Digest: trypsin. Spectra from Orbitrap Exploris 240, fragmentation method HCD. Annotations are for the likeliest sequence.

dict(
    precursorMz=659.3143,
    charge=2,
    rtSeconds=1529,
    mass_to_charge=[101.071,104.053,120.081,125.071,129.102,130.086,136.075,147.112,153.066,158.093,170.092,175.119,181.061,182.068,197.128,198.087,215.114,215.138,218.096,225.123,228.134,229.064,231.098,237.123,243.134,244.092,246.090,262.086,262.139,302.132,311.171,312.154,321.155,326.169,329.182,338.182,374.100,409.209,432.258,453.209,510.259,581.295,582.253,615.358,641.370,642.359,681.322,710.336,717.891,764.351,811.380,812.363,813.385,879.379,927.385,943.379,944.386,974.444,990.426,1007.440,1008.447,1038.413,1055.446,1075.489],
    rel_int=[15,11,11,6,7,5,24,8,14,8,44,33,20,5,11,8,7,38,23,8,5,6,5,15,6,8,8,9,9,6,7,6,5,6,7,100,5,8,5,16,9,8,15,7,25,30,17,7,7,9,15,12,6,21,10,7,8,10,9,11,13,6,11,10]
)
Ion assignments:
immonium F 120.08
y1-H2O 129.10
y1-NH3 130.09
immonium Y 136.08
y1 147.11
a2 215.14
b2-H2O 225.12
b2 243.13
y2 262.14
int TEA 302.13
b3-H2O 326.17
y3 409.21
y4 510.26
y5 581.30
y6 710.34
y7 811.38
y8 974.44
y9 1075.49
ID: ELTYTEATFDK
Estimated probability: 0.99
Modifications: none
Calculated monoisotopic mass: 1316.6136 Da
Matched intensity: 24%
Observed mass: 1316.614 Da
Likely co-fragmented peptide: NM(ox)QDMVEDYR/2 at m/z 658.76, with y1 175.12, b2 262.09, y2 338.18, y3 453.21, y4 582.25, y5 681.32, y6 812.36, y7 927.39, y8 1055.45